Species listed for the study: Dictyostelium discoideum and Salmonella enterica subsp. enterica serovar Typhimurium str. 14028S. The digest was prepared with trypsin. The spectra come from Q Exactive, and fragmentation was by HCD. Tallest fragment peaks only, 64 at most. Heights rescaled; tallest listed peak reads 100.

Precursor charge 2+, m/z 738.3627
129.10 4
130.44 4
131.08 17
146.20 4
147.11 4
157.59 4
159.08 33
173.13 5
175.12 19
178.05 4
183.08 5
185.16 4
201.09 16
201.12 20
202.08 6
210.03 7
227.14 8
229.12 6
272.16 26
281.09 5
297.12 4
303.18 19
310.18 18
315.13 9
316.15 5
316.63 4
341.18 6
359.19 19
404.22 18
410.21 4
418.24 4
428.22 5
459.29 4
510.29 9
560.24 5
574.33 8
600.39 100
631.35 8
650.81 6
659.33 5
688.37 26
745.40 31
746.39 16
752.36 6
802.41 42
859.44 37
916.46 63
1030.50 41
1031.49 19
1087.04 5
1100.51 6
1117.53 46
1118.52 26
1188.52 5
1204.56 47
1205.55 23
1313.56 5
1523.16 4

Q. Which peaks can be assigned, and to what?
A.
175.12: y1 +R
303.18: y2 +Q
404.22: y3 +T
574.33: y5 +GL
631.35: y6 +G
688.37: y7 +G
745.40: y8 +G
802.41: y9 +G
859.44: y10 +G
916.46: y11 +G
1030.50: y12 +N
1117.53: y13 +S
1204.56: y14 +S
659.33: y15^2 +L
159.08: b2 +SA
272.16: b3 +L
359.19: b4 +S
1100.51: y13-17
650.81: y15-17^2
341.18: b4-18
428.22: b5-18
131.08: a2
173.13: int LS-28
201.12: int LS
202.08: int SN

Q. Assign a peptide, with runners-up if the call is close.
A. SALSSNGGGGGGGLTQR
Match confidence: 0.99

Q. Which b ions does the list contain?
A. b2, b3 and b4.